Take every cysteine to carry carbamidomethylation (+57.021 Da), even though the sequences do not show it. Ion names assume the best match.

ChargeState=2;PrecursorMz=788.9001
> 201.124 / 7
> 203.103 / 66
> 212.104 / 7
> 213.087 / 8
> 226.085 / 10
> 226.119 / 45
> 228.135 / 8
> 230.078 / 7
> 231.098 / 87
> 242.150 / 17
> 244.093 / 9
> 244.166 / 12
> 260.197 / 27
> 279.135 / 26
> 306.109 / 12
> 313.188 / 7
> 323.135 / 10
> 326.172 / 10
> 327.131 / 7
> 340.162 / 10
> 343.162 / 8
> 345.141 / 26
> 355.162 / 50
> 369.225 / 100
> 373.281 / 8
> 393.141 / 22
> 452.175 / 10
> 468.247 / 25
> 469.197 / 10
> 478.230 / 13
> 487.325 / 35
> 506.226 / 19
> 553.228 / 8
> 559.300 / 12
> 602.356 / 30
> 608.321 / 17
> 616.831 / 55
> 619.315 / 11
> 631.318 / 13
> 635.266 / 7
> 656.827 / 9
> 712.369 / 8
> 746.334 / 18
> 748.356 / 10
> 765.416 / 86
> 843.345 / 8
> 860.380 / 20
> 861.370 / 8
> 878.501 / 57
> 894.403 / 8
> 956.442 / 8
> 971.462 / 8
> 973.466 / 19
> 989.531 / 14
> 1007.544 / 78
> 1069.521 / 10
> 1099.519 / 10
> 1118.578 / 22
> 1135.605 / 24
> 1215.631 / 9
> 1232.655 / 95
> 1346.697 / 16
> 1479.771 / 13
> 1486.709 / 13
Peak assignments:
y_2 +LK: 260.20
y_3 +I: 373.28
y_4 +N: 487.33
y_5 +D: 602.36
y_6 +Y: 765.42
y_7 +I: 878.50
y_8 +E: 1007.54
y_9 +Q: 1135.61
y_10 +P: 1232.66
y_10^2: 616.83
y_11 +N: 1346.70
b_2 +TE: 231.10
b_3 +N: 345.14
y_8-18: 989.53
y_9-17: 1118.58
y_9-18^2: 559.30
y_10-17: 1215.63
y_10-17^2: 608.32
b_2-18: 213.09
b_3-18: 327.13
b_5-17: 553.23
a_2: 203.10
internal-NP: 212.10
internal-EN-18: 226.09
internal-PQ: 226.12
internal-NI: 228.14
internal-DN: 230.08
internal-EN: 244.09
internal-NPQ: 340.16
internal-DNI: 343.16
internal-PQE: 355.16
internal-YDN: 393.14
internal-PQEI: 468.25
internal-IYDN: 506.23
internal-PQEIYD: 746.33
Top hit: TENPQEIYDNILK, 99%
Calculated monoisotopic mass: 1575.7781 Da | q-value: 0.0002 | Source protein: Apolipophorin isoform X1 (LOC113521068, A0A6J1X726) | Residues: 683-695 | Measured neutral mass: 1575.786 Da | Order not shown by the fragments: T1-E2, L12-K13

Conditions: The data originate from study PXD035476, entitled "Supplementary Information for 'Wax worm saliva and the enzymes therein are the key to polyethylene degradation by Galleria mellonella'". Sample species: Galleria mellonella. Sample conditions: material: saliva; time: larva; medium: beeswax. Protease for the digest: trypsin. Acquired on Q Exactive HF.